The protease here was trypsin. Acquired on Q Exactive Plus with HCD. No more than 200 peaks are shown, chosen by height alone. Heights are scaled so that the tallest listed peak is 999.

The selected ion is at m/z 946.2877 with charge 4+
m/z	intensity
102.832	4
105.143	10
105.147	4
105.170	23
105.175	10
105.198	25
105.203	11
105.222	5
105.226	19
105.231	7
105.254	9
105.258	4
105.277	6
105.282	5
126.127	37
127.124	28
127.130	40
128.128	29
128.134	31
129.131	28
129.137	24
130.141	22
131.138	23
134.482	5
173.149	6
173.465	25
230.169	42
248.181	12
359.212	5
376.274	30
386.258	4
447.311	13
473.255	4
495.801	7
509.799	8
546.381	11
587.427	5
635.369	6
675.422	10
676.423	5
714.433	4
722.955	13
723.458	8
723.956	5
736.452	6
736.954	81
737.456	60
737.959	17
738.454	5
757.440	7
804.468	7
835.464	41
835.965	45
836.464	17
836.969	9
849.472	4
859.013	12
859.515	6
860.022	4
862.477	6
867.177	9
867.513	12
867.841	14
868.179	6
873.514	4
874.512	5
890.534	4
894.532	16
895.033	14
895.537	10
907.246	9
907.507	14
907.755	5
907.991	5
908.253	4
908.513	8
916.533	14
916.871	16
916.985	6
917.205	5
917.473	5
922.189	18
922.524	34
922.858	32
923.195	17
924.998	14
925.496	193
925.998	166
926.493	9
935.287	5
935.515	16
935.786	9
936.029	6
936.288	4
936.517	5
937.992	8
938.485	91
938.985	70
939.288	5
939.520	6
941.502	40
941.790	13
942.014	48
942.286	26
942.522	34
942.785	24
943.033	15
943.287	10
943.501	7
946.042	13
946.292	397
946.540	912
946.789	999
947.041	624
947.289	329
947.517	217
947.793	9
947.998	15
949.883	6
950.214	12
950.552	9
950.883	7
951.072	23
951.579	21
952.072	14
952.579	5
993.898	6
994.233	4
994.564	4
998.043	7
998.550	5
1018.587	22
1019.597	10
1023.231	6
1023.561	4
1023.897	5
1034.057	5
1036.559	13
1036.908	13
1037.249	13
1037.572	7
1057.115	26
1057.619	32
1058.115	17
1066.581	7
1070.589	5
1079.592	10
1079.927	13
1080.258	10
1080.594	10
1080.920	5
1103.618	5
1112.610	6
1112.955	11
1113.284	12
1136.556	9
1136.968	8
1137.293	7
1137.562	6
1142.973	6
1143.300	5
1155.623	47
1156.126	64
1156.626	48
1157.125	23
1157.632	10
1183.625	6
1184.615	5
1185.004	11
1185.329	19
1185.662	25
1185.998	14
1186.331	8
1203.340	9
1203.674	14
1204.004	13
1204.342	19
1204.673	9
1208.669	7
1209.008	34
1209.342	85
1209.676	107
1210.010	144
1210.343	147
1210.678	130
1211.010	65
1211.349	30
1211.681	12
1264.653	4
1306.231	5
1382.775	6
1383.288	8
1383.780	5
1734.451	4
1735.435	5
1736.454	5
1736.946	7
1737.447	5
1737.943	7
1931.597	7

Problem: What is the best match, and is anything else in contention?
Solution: [TMT6plex]-K[TMT6plex]ESSQPK[TMT6plex]PFAIPDK[TMT6plex]EFTMEEVAK[TMT6plex]
Match confidence: very high

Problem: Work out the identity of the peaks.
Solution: 126.13 (reporter), 127.12 (reporter), 127.13 (reporter), 128.13 (reporter), 128.13 (reporter), 129.13 (reporter), 129.14 (reporter), 130.14 (reporter), 131.14 (reporter), 230.17 (whole tag), 376.27 (y1), 447.31 (y2), 509.80 (b5^2), 546.38 (y3), 587.43 (b1), 675.42 (y4), 676.42 (y4+i), 736.95 (b7^2), 737.46 (b7^2+i), 737.96 (b7^2+2i), 804.47 (y5), 835.46 (y10^2), 835.97 (y10^2+i), 836.46 (y10^2+2i), 836.97 (y10^2+3i), 859.01 (b9^2), 859.52 (b9^2+i), 860.02 (b9^2+2i), 867.18 (b15^3), 867.51 (b15^3+i), 867.84 (b15^3+2i), 868.18 (b15^3+3i), 873.51 (b4-17), 874.51 (b4-17+i), 890.53 (b4), 894.53 (b10^2), 895.03 (b10^2+i), 895.54 (b10^2+2i), 922.19 (y18^3), 922.52 (y18^3+i), 922.86 (y18^3+2i), 923.20 (y18^3+3i), 941.50 (y12^2), 941.79 (parent-18^4), 946.29 (parent^4), 946.54 (parent^4+i), 946.79 (parent^4+2i), 947.04 (parent^4+3i), 949.88 (b17^3), 950.21 (b17^3+i), 950.55 (b17^3+2i), 950.88 (b17^3+3i), 951.07 (b11^2), 951.58 (b11^2+i), 998.04 (y13^2), 998.55 (y13^2+i), 1018.59 (b5), 1019.60 (b5+i), 1036.56 (y7), 1057.12 (b13^2), 1057.62 (b13^2+i), 1058.12 (b13^2+2i), 1079.59 (b20^3), 1079.93 (b20^3+i), 1080.26 (b20^3+2i), 1080.59 (b20^3+3i), 1112.61 (b21^3), 1155.62 (y16^2), 1156.13 (y16^2+i), 1156.63 (y16^2+2i), 1157.13 (y16^2+3i), 1183.63 (y8), 1382.78 (y18^2), 1383.29 (y18^2+i), 1383.78 (y18^2+2i)

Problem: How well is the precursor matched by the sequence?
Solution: By calculation the m/z is 946.2910, which means an error of -3.5 ppm.

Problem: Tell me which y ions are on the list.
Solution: y1, y2, y3, y4, y5, y7, y8, y10, y12, y13, y16 and y18.